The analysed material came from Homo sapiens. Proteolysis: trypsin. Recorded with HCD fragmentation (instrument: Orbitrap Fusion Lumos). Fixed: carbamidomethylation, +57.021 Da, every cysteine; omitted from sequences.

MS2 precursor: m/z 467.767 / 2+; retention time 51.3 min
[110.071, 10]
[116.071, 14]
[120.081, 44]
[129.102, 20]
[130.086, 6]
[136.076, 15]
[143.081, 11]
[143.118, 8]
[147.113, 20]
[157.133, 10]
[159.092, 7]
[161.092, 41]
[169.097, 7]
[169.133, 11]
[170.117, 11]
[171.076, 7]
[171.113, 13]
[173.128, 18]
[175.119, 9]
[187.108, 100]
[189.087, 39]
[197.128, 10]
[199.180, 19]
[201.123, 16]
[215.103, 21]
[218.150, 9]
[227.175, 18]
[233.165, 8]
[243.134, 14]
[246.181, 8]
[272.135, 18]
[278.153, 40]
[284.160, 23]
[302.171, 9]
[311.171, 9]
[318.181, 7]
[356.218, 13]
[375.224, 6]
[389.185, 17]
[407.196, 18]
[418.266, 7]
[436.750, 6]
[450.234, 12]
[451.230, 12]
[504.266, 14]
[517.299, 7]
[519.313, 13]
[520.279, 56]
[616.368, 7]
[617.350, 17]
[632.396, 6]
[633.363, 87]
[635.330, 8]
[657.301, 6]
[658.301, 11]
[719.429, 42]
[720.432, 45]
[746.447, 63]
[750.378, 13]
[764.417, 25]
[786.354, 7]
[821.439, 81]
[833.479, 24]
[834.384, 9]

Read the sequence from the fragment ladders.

Taking the precursor at m/z 467.767 with its charge of 2+, we get a neutral mass of 933.519 Da.

Start at 19.018 (water plus a proton) and follow the y series from the C-terminus:
y1 147.113: +128.095 = K
y2 278.153: +131.040 = M
y3 407.196: +129.043 = E
y4 520.279: +113.083 = L/I
y5 633.363: +113.084 = L/I
y6 746.447: +113.084 = L/I
y7 833.479: +87.032 = S
How far from the last y ion to MH+? 101.05 = T

Take a proton (1.007) as the start and read the b series from the N-terminus:
b2 189.087: +188.080 = perhaps G + M, or S + T (order unknown)
b3 302.171: +113.084 = L/I

Spectrum assigned to TSIILEMK (calc. 933.521 Da). Telling L from I takes more than these masses.

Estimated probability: 99%
Identified fragments:
129.102: y(1)-H2O
130.086: y(1)-NH3
147.113: y(1)
161.092: a(2)
171.076: b(2)-H2O
189.087: b(2)
278.153: y(2)
284.160: b(3)-H2O
302.171: b(3)
356.218: internal ILE
389.185: y(3)-H2O
407.196: y(3)
520.279: y(4)
633.363: y(5)
746.447: y(6)
833.479: y(7)